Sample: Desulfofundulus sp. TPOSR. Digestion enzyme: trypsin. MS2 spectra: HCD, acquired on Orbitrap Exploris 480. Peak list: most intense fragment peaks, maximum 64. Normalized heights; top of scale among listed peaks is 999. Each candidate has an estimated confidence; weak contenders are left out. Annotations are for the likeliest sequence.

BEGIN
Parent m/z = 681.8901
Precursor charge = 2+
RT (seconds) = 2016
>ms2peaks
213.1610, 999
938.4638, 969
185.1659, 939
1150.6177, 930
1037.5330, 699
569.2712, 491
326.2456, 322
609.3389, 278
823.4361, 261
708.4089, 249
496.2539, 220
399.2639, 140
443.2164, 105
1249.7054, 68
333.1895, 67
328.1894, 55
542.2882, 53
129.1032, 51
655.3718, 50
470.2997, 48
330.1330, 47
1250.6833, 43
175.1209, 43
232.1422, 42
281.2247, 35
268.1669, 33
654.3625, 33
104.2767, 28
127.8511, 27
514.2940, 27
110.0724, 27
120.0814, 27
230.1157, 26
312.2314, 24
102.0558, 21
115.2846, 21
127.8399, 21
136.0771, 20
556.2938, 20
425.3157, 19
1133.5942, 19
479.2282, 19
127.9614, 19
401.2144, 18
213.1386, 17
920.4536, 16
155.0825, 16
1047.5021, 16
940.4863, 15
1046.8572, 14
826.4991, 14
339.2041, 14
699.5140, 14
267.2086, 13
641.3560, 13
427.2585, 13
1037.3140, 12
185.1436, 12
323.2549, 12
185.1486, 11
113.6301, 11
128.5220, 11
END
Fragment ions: Imm-Y (136.0771); y1 (175.1209); a2 (185.1659); b2 (213.1610); y2 (232.1422); int(VLV) (312.2314); b3 (326.2456); int(LVD) (328.1894); int(VDD) (330.1330); y3 (333.1895); b4 (425.3157); int(VLVD) (427.2585); int(LVDD) (443.2164); y4-NH3 (479.2282); y4 (496.2539); y5 (609.3389); b6 (655.3718); y6 (708.4089); y7 (823.4361); y8-H2O (920.4536); y8 (938.4638); y9 (1037.5330); y10-NH3 (1133.5942); y10 (1150.6177)
Best hit: IVLVDDVIYTGR
Chance of being right: 0.99
Mods: none
Elemental formula: C62H103N15O19
Theoretical neutral mass: 1361.7555 Da
Precursor error: +7.5 ppm
Share of listed intensity explained: 81%
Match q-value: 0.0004
Order not shown by the fragments: I1-V2